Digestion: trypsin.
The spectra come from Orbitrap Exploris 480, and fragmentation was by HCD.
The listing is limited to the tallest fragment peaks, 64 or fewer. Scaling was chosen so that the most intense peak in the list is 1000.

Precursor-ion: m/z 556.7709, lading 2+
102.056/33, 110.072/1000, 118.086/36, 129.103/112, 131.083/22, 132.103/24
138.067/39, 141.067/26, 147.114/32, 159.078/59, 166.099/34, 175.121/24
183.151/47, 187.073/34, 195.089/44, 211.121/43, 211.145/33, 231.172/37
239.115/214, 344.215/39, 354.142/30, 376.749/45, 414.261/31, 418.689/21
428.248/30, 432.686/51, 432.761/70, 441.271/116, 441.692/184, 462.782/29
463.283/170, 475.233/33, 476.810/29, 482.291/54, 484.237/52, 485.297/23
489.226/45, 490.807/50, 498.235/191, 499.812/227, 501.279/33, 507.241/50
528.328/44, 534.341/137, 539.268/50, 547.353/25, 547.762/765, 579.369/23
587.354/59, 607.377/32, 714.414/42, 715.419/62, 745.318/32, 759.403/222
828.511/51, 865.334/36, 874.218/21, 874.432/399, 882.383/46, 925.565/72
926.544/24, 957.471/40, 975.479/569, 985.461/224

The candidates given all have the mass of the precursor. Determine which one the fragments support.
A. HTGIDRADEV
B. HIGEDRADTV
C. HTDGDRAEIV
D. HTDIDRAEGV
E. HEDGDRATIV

C

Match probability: 98%
Fragment assignments: imm. H 110.072, p-H2O++ 547.762, y9 975.479, y8 874.432, y7 759.403, b2 239.115, b9++ 498.235, b8++ 441.692, y5 587.354, b8-H2O++ 432.686, b8 882.383, b9-H2O++ 489.226, a2 211.121, y9-H2O 957.471, y2 231.172, y1 118.086, imm. E 102.056, b3 354.142